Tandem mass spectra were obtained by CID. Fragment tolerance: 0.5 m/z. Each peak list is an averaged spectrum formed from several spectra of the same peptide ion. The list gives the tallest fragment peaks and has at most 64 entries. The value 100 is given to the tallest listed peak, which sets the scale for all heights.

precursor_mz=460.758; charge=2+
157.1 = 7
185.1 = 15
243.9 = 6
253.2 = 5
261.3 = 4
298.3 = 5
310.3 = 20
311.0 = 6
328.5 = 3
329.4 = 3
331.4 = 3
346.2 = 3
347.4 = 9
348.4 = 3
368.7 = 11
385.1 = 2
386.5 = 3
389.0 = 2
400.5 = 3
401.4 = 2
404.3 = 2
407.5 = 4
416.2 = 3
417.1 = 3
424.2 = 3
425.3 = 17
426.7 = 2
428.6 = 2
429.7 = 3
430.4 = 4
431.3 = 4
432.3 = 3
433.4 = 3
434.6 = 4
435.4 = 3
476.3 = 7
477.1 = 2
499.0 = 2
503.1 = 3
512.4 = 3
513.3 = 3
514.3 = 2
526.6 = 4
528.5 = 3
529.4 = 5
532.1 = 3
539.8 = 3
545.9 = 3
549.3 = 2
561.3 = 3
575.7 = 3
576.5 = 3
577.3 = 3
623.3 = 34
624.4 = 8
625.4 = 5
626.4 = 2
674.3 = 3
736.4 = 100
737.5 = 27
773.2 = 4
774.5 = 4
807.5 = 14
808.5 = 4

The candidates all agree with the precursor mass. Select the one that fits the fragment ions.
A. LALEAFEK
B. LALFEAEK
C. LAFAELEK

Result: B, LALFEAEK.

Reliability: confident
Peaks accounted for: a2 157.1, b2 185.1, b3 298.3, y3 347.4, y6^2+ 368.7, y4 476.3, y4 isotope 477.1, y5 623.3, y5 isotope 624.4, y6 736.4, y6 isotope 737.5, b7 774.5, y7 807.5, y7 isotope 808.5